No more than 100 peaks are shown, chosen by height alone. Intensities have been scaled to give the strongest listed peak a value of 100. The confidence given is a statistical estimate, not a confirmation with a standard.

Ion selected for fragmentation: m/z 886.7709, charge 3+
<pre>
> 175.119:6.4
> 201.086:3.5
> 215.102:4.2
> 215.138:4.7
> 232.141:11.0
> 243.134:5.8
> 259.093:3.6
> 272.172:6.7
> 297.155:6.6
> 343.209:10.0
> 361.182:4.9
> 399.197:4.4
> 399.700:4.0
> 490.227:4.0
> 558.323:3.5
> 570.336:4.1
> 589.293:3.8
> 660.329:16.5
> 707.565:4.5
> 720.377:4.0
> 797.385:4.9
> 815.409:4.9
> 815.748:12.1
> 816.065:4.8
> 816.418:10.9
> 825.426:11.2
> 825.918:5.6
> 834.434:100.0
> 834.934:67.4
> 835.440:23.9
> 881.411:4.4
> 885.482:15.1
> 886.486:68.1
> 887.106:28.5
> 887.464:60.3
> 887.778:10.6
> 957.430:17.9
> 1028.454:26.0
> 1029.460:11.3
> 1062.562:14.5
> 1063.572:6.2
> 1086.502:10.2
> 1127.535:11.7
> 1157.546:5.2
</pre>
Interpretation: VDLPRPQQQPDGSLVAC(+57.02)HAVEEGR
Probability correct: 99%
Also possible: none found
Mods: carbamidomethylation on C17
Theoretical neutral mass: 2657.2980 Da
Error: -2.7 ppm
Backbone bonds with an ion: 12 of 23
Protein: Oligopeptide/dipeptide ABC transporter, ATP-binding protein (SPO3778, Q5LLY7)
Peak labels: 175.119 [y1], 215.102 [b2], 232.141 [y2], 361.182 [y3], 399.197 [y7++], 399.700 [y7++ isotope], 490.227 [y4], 589.293 [y5], 660.329 [y6], 797.385 [y7], 815.409 [y22+++], 815.748 [y22+++ isotope], 957.430 [y8], 1028.454 [y9], 1029.460 [y9 isotope], 1062.562 [b9], 1063.572 [b9 isotope], 1127.535 [y10], 1157.546 [y21-NH3++]

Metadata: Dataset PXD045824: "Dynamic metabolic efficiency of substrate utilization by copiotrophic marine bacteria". Species in the dataset: Alteromonas macleodii and Ruegeria pomeroyi DSS-3. Sample conditions: strain: DSS-3; material: cells; medium: acetate. The peptides come from proteins digested with trypsin. The measurements were made on Orbitrap Fusion.